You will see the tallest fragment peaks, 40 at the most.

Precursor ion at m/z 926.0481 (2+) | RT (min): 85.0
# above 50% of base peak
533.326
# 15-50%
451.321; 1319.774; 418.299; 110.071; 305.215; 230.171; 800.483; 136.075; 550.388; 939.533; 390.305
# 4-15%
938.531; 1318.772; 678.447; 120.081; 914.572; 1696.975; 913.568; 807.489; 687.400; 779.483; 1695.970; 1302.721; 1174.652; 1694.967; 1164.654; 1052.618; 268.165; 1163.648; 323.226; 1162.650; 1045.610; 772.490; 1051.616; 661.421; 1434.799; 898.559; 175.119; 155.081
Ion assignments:
m/z 451.321: y1 +K[+304.2071]
m/z 550.388: y2 +V
m/z 678.447: y3 +Q
m/z 807.489: y4 +E
m/z 938.531: y5 +M
m/z 1051.616: y6 +I
m/z 1318.772: y9 +PGL
m/z 418.299: b1 +[+304.2071]-L
m/z 533.326: b2 +D
m/z 687.400: b4 +PG
m/z 800.483: b5 +L
m/z 913.568: b6 +I
m/z 661.421: y3-NH3
m/z 390.305: a1
m/z 772.490: a5
m/z 155.081: internal PG
m/z 268.165: internal PGL
m/z 305.215: whole tag
m/z 914.572: b6 isotope
m/z 939.533: y5 isotope
Match: [+304.2071]-LDPGLIMEQVK[+304.2071] (almost certain, 99%)
Modified residues: a TMTpro tag on the N-terminus and a TMTpro tag on K11 | Calculated mass: 1850.0833 Da | Cleavages seen: 9 of 10 | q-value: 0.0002 | Protein match: Mitochondrial import inner membrane translocase subunit Tim13 (TIMM13, Q9Y5L4) | Position in protein: 17-27

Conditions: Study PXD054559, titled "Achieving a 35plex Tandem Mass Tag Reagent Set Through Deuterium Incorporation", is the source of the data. Sample from Homo sapiens. Protease: trypsin. Fragmentation method: HCD.